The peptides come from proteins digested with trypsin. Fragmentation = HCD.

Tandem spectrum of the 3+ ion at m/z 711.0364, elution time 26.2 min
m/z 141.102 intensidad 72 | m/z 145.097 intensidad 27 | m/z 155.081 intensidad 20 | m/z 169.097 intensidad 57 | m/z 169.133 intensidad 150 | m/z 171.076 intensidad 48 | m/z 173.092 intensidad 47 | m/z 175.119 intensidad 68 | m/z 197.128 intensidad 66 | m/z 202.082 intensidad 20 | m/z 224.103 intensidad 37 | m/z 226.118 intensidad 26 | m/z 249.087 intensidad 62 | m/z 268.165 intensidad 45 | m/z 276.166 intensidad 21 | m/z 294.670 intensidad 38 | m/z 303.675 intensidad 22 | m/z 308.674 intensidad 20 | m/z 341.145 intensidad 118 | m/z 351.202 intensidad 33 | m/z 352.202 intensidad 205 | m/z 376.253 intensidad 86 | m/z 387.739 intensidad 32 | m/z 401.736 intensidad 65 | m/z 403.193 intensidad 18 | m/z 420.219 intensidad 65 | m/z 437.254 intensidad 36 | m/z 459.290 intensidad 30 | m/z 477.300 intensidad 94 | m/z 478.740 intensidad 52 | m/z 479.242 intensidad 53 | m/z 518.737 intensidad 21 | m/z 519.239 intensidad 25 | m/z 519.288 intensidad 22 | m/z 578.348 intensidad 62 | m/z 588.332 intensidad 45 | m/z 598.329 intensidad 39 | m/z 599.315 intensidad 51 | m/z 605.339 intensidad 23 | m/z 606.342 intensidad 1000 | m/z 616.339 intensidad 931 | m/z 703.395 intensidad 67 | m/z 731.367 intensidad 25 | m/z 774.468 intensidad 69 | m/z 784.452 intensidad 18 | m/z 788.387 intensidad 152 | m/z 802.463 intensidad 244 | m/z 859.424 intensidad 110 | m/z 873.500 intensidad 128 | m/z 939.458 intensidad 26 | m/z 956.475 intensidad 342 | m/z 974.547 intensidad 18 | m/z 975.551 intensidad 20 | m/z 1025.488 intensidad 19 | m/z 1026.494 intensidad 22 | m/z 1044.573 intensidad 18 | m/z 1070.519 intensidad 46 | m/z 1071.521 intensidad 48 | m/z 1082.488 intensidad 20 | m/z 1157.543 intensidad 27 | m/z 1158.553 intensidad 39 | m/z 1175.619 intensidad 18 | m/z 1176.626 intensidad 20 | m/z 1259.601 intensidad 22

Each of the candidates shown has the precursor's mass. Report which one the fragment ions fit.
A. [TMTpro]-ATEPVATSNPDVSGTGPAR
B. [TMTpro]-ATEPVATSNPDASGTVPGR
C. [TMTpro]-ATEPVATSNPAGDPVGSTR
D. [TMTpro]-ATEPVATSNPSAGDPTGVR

Selected: C, [TMTpro]-ATEPVATSNPAGDPVGSTR. The b and y ions that match come to 14 for A, 14 for B, 21 for C and 14 for D.

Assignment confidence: firm, 99%
Peaks accounted for: 606.34 is b3; 616.34 is y6; 956.48 is y10; 802.46 is b5; 788.39 is y8; 169.13 is int(PV-CO); 873.50 is b6; 341.15 is int(PAGD); 859.42 is y9; 477.30 is b2; 376.25 is b1; 141.10 is int(PA-CO); 774.47 is a5; 175.12 is y1; 703.40 is b4; 197.13 is int(PV); 420.22 is y4; 578.35 is a3; 169.10 is int(PA); 479.24 is y10^2 isotope; 478.74 is y10^2; 599.32 is y6-NH3; 1071.52 is y11 isotope; 173.09 is int(AT); 1070.52 is y11; 268.17 is int(PVA); 588.33 is b3-H2O; 598.33 is y6-H2O; 459.29 is b2-H2O; 145.10 is int(AT-CO); 1157.54 is y12; 226.12 is int(PAG); 939.46 is y10-NH3; 731.37 is y7; 519.29 is y5; 276.17 is y2; 308.67 is y6^2; 975.55 is b7 isotope; 202.08 is int(SN); 1176.63 is b9 isotope; 155.08 is int(AT-H2O); 403.19 is y4-NH3; 784.45 is b5-H2O; 1175.62 is b9; 974.55 is b7